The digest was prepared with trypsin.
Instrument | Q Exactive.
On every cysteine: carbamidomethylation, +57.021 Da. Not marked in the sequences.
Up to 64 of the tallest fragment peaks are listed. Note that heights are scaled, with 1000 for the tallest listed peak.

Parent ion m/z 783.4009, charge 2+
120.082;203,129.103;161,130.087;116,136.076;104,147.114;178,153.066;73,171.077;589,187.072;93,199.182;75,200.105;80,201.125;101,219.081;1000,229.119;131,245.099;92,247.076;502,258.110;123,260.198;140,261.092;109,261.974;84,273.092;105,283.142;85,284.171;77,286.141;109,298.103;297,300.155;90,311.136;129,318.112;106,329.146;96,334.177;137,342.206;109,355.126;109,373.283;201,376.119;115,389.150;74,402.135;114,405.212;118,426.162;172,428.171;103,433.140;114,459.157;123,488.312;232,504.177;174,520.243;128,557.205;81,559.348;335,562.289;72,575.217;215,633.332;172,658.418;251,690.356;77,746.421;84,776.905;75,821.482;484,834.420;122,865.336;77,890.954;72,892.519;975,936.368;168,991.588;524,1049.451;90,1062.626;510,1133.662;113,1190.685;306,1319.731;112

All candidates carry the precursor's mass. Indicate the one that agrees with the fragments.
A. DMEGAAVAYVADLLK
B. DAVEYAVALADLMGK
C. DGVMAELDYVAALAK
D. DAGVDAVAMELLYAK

Which one? A, DMEGAAVAYVADLLK.

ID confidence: 99%
Labelled peaks: y1 = 147.114, y2 = 260.198, y3 = 373.283, y4 = 488.312, y5 = 559.348, y6 = 658.418, y7 = 821.482, y8 = 892.519, y9 = 991.588, y10 = 1062.626, y11 = 1133.662, y12 = 1190.685, y13 = 1319.731, b2 = 247.076, b3 = 376.119, b4 = 433.140, b5 = 504.177, b6 = 575.217, y1-H2O = 129.103, y1-NH3 = 130.087, b6-H2O = 557.205, a2 = 219.081, internal-EG = 187.072, internal-GAA = 200.105, internal-DL-CO = 201.125, internal-DL = 229.119, internal-EGA = 258.110, internal-ME = 261.092, internal-VAD = 286.141, internal-ADL = 300.155, internal-MEG = 318.112, internal-EGAA = 329.146, internal-VAY = 334.177, internal-DLL = 342.206, internal-MEGA = 389.150, imm. Y = 136.076